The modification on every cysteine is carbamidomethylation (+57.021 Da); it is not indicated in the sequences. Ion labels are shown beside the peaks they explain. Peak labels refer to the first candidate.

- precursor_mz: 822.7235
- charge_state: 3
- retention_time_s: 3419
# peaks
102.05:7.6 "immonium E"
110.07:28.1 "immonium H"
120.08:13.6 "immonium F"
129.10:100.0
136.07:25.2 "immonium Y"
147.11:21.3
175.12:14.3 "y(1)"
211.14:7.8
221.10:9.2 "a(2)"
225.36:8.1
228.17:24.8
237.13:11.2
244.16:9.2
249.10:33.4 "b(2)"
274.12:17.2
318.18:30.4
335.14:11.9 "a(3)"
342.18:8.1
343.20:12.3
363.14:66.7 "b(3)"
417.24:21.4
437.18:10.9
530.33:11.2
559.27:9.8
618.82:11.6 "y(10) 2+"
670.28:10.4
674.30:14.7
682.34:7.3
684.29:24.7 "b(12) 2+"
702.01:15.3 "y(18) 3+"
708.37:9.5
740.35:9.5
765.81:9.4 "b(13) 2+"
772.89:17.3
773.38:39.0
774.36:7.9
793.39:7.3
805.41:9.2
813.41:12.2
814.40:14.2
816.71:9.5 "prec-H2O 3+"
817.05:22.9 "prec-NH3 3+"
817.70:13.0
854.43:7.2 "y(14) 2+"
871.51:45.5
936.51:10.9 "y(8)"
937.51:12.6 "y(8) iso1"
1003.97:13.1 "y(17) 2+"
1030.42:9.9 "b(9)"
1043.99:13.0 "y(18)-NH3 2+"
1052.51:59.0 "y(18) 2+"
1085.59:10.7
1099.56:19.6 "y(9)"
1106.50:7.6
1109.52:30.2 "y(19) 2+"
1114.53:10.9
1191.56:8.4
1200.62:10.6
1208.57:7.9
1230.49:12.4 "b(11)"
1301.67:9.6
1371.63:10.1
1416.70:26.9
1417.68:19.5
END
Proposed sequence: (-17.03)-QHNPPSDRDAEHYDTAILFTR
Confidence in the match: fairly high, 90%
Theoretical neutral mass: 2465.1360 Da
Error: +5.1 ppm
Matched intensity: 43%
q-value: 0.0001
Organism: Homo sapiens
Precursor neutral mass: 2465.149 Da
Residues the ladder does not order: Q1-H2, P5-D7, R8-D9, A10-E11, D14-T20

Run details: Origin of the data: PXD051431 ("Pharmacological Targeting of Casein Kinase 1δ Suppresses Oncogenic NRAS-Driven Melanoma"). The sample comes from Homo sapiens. Conditions of this sample: material: cells; treatment: bait: FLAG-S-USP46; extract: tandem affinity purification (anti-FLAG then S-protein). Cleavage enzyme: trypsin. MS2 spectra: HCD, acquired on Q Exactive.